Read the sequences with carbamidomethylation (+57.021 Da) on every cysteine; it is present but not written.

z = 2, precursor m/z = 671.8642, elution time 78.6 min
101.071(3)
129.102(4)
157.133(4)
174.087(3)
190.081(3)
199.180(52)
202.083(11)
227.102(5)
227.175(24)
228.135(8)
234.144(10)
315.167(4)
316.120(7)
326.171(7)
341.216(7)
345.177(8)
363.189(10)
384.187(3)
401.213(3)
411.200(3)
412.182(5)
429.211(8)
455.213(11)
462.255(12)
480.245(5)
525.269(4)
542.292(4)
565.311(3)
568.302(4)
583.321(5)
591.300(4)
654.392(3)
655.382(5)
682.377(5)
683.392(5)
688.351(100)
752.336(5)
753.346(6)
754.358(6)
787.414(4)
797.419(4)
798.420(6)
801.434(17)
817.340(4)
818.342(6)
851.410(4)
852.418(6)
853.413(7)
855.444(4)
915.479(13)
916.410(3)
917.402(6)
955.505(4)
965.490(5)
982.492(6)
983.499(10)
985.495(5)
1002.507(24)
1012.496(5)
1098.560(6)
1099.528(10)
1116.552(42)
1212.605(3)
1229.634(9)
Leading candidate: ILNSNLPEVESK
ID confidence: 0.99
Could also be: none
Modified residues: none
Monoisotopic mass: 1341.7140 Da
Backbone bonds with an ion: 10 of 11
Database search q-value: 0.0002
Taxon: Saccharomyces cerevisiae
Measured neutral mass: 1341.714 Da
Marked peaks:
101.071(3) = n/a
129.102(4) = y1-18
157.133(4) = n/a
174.087(3) = int(NS-28)
190.081(3) = n/a
199.180(52) = a2
202.083(11) = int(NS)
227.102(5) = int(PE)
227.175(24) = b2
228.135(8) = int(LN)
234.144(10) = y2
315.167(4) = int(LNS)
316.120(7) = n/a
326.171(7) = int(PEV)
341.216(7) = b3
345.177(8) = y3-18
363.189(10) = y3
384.187(3) = n/a
401.213(3) = n/a
411.200(3) = n/a
412.182(5) = n/a
429.211(8) = int(LNSN)
455.213(11) = int(PEVE)
462.255(12) = y4
480.245(5) = n/a
525.269(4) = b5-17
542.292(4) = b5
565.311(3) = n/a
568.302(4) = n/a
583.321(5) = n/a
591.300(4) = y5
654.392(3) = n/a
655.382(5) = b6
682.377(5) = n/a
683.392(5) = n/a
688.351(100) = y6
752.336(5) = n/a
753.346(6) = n/a
754.358(6) = n/a
787.414(4) = n/a
797.419(4) = n/a
798.420(6) = n/a
801.434(17) = y7
817.340(4) = n/a
818.342(6) = n/a
851.410(4) = n/a
852.418(6) = n/a
853.413(7) = n/a
855.444(4) = n/a
915.479(13) = y8
916.410(3) = n/a
917.402(6) = n/a
955.505(4) = n/a
965.490(5) = n/a
982.492(6) = n/a
983.499(10) = n/a
985.495(5) = n/a
1002.507(24) = y9
1012.496(5) = n/a
1098.560(6) = n/a
1099.528(10) = y10-17
1116.552(42) = y10
1212.605(3) = y11-17
1229.634(9) = y11

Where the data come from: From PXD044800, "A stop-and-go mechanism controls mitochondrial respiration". This one is from Saccharomyces cerevisiae. Conditions of this sample: material: mitochondria. Digested with trypsin. The mass spectrometer was Orbitrap Exploris 480.